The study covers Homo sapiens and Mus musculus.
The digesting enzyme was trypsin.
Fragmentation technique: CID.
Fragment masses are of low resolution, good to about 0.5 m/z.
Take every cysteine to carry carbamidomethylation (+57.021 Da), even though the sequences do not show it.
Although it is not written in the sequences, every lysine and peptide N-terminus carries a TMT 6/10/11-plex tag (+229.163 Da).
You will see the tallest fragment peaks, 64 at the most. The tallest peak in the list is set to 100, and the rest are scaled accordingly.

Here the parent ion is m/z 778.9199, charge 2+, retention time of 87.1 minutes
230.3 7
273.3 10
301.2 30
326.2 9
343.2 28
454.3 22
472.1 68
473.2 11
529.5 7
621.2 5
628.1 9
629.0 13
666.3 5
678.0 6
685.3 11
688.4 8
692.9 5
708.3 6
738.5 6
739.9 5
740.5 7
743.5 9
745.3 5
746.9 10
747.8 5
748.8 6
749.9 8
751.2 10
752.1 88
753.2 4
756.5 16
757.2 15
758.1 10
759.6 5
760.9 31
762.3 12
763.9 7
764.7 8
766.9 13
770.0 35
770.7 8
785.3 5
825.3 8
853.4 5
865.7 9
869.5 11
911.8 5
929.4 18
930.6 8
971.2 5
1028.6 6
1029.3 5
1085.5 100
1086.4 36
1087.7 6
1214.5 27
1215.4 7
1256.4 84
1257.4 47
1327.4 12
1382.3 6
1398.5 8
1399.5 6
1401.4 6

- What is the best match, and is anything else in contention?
  1) APMVGALTDEPAR 0.99

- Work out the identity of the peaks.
  1085.5 = b9; 1256.4 = y12; 472.1 = y4; 1257.4 = y12 M+1; 1086.4 = b9 M+1; 770.0 = parent-H2O²⁺; 301.2 = b1; 343.2 = y3; 1214.5 = b10; 454.3 = y4-H2O; 929.4 = y9; 756.5 = b6; 629.0 = y12²⁺; 685.3 = b5; 869.5 = b7; 473.2 = y4 M+1; 273.3 = a1; 628.1 = b4; 326.2 = y3-NH3; 688.4 = y6; 1215.4 = b10 M+1; 738.5 = b6-H2O; 1028.6 = y10